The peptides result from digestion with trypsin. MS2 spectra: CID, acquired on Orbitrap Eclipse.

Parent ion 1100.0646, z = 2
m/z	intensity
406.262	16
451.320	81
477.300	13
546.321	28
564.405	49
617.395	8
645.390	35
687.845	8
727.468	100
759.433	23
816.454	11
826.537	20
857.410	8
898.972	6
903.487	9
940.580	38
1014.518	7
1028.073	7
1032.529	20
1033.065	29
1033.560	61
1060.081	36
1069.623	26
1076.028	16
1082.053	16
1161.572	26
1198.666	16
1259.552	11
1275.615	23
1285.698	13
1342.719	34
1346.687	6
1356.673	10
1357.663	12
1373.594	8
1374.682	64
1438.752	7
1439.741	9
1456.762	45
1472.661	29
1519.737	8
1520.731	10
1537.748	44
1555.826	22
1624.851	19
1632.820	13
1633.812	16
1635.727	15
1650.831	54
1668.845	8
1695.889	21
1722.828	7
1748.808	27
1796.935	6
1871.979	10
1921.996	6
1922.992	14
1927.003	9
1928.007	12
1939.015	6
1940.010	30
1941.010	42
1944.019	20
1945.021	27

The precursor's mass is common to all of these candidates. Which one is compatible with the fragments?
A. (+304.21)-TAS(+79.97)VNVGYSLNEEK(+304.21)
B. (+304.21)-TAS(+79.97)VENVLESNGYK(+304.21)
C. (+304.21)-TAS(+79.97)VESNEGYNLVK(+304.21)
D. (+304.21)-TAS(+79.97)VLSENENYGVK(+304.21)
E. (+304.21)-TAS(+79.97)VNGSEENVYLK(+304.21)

E; (+304.21)-TAS(+79.97)VNGSEENVYLK(+304.21).

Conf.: near certain, 99%
Labelled peaks: y1 (451.320) | y2 (564.405) | y3 (727.468) | y4 (826.537) | y5 (940.580) | y6 (1069.623) | y7 (1198.666) | y8 (1285.698) | y9 (1342.719) | y10 (1456.762) | y11 (1555.826) | y12 (1722.828) | b1 (406.262) | b2 (477.300) | b5 (857.410) | b9 (1259.552) | b10 (1373.594) | b11 (1472.661) | b12 (1635.727) | b13 (1748.808) | y10-H2O (1438.752) | y10-NH3 (1439.741) | y12-H3PO4 (1624.851) | y13-H3PO4 (1695.889) | b3-H3PO4 (546.321) | b4-H3PO4 (645.390) | b5-H3PO4 (759.433) | b6-H3PO4 (816.454) | b7-H3PO4 (903.487) | b8-H3PO4 (1032.529) | b9-H3PO4 (1161.572) | b10-H3PO4 (1275.615) | b11-H3PO4 (1374.682) | b12-H3PO4 (1537.748) | b13-H3PO4 (1650.831)